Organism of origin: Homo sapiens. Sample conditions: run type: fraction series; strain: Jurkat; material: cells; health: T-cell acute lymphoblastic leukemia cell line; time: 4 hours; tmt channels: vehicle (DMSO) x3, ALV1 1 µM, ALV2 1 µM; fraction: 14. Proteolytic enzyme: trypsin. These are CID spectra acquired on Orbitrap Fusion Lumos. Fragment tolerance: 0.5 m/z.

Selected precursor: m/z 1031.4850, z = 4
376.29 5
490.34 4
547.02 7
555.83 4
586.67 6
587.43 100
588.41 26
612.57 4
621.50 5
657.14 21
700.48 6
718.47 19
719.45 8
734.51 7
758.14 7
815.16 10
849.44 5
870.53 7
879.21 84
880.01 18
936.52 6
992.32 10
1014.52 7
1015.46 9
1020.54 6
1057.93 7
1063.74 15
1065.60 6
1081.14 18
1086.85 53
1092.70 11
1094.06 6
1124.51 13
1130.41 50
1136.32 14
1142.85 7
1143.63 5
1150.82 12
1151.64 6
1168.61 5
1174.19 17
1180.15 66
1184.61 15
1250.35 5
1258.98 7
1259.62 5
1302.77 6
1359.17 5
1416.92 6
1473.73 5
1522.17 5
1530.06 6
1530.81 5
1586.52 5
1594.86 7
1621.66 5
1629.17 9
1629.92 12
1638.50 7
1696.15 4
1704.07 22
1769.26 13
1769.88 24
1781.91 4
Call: [TMT6plex]-ALHGEATNSMASDNQPEGM[Oxidation]ISESLDNLESMMPNK[TMT6plex] (confidence 95%)
Mods: a TMT 6/10/11-plex tag on the N-terminus, oxidation on M19 and a TMT 6/10/11-plex tag on K34
Elemental formula: C163[13C]8H278N44[15N]2O63S4
Matched intensity: 42%
Backbone bonds with an ion: 17 of 33
Taxon: Homo sapiens
Fragment matches: [(376.29, "y1"), (490.34, "y2"), (555.83, "b9++"), (587.43, "y3"), (588.41, "y3 M+1"), (621.50, "b10++"), (657.14, "b11++"), (718.47, "y4"), (758.14, "b13++"), (815.16, "b14++"), (849.44, "y5"), (879.21, "b15++"), (936.52, "y6"), (992.32, "b17++"), (1020.54, "b18++"), (1065.60, "y7"), (1092.70, "b9-H2O"), (1094.06, "b19++"), (1150.82, "b20++"), (1530.06, "b27++"), (1629.17, "b29-H2O++ or b29-NH3++"), (1769.26, "b31++")]